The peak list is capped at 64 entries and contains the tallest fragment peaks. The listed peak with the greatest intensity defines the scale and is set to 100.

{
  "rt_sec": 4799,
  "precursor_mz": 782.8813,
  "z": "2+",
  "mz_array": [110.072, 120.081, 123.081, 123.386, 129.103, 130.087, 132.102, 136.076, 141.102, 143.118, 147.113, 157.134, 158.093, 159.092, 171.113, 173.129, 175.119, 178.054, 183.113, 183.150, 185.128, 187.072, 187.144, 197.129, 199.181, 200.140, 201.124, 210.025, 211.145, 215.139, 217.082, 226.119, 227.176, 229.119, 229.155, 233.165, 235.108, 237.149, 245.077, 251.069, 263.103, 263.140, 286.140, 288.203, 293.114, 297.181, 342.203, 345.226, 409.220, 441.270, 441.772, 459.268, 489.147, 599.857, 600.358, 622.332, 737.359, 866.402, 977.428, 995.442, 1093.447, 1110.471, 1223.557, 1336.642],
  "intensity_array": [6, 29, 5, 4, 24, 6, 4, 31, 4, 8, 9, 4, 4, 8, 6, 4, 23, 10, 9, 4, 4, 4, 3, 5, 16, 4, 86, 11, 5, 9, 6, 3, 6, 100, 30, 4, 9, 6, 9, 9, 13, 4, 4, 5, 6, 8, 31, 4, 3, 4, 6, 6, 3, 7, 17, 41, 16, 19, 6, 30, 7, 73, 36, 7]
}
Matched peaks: 136.076 -> immonium Y | 143.118 -> internal-GL-CO | 158.093 -> y(1)-NH3+ | 171.113 -> internal-GL | 175.119 -> y(1)+ | 199.181 -> internal-LL-CO | 201.124 -> a(2)+ | 217.082 -> internal-DE-CO | 227.176 -> internal-LL | 229.119 -> b(2)+ | 245.077 -> internal-DE | 288.203 -> y(2)+ | 342.203 -> b(3)+ | 345.226 -> y(3)+ | 459.268 -> y(4)+ | 489.147 -> internal-DEED | 622.332 -> y(5)+ | 737.359 -> y(6)+ | 866.402 -> y(7)+ | 977.428 -> y(8)-H2O+ | 995.442 -> y(8)+ | 1093.447 -> y(9)-NH3+ | 1110.471 -> y(9)+ | 1223.557 -> y(10)+ | 1336.642 -> y(11)+
Proposed peptides: {"DLLIDEEDYNGLR": 0.99}
Modified residues: none | Chemical formula: C67H105N17O26 | Precursor error: +4.1 ppm | Matched intensity: 65% | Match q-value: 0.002 | Precursor neutral mass: 1563.748 Da | Specificity: one end was not made by the enzyme

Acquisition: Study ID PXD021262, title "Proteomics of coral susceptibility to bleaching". Sample details: organism: Montipora capitata; material: coral tissue and skeletal matrix. Proteins were subjected to digestion with trypsin. Fragmentation: HCD; instrument: Q Exactive.